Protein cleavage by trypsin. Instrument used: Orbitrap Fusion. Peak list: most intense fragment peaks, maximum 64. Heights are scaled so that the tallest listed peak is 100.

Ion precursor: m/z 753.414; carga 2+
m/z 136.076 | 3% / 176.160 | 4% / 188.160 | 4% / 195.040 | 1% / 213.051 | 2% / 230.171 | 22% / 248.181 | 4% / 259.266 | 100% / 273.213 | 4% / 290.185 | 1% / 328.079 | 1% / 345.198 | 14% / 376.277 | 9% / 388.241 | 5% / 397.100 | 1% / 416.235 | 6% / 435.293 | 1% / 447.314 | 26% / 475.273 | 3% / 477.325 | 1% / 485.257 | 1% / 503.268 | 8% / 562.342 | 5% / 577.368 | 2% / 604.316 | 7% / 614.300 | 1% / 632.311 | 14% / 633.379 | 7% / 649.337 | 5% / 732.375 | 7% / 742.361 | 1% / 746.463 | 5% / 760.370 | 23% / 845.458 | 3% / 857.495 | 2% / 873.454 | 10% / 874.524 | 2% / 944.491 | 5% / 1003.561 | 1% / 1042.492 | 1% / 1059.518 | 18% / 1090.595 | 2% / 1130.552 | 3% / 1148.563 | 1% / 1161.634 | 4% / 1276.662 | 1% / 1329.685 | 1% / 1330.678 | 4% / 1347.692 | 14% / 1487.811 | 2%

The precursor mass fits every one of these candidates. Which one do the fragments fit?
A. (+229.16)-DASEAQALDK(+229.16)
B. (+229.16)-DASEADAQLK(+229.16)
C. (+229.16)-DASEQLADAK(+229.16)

It is C, (+229.16)-DASEQLADAK(+229.16). Matching b and y ions: 10 for A, 10 for B and 18 for C.

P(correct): 0.99
Interpreted peaks: 230.171: whole tag | 345.198: b1 | 376.277: y1 | 388.241: a2 | 416.235: b2 | 447.314: y2 | 475.273: a3 | 485.257: b3-H2O | 503.268: b3 | 562.342: y3 | 604.316: a4 | 614.300: b4-H2O | 632.311: b4 | 633.379: y4 | 732.375: a5 | 742.361: b5-H2O | 746.463: y5 | 760.370: b5 | 845.458: a6 | 857.495: y6-NH3 | 873.454: b6 | 874.524: y6 | 944.491: b7 | 1003.561: y7 | 1042.492: b8-NH3 | 1059.518: b8 | 1090.595: y8 | 1130.552: b9 | 1161.634: y9